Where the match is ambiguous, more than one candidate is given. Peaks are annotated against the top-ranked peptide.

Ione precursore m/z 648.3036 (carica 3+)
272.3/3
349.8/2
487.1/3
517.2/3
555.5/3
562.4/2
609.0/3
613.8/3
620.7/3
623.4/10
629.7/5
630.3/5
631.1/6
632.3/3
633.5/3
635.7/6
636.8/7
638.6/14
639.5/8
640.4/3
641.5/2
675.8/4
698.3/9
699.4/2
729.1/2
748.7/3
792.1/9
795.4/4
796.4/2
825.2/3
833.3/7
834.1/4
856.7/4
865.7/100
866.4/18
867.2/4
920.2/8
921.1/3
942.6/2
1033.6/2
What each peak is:
865.7	y15 2+
623.4	b11 2+
792.1	y14 2+
698.3	y6
487.1	y4
699.4	y6 isotope
942.6	y8
729.1	b13 2+
Peptide call: NVFVM[Oxidation]HGSLDEPNPENK (prob. 0.90)
PTMs: oxidation on M5
Formula: C83H127N23O29S
Calculated mass: 1941.8891 Da
Error: -0.1 ppm
Backbone bonds with an ion: 5 of 16
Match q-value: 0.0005
Order taken from the database: N1-V2, V4-L9, D10-E11, P12-N13, P14-K17

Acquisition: The study's record names Bathymodiolus thermophilus and Bathymodiolus azoricus. Recorded for this sample: material: gill tissue. The protease here was trypsin. MS2 resolution: low (0.5 m/z tolerance).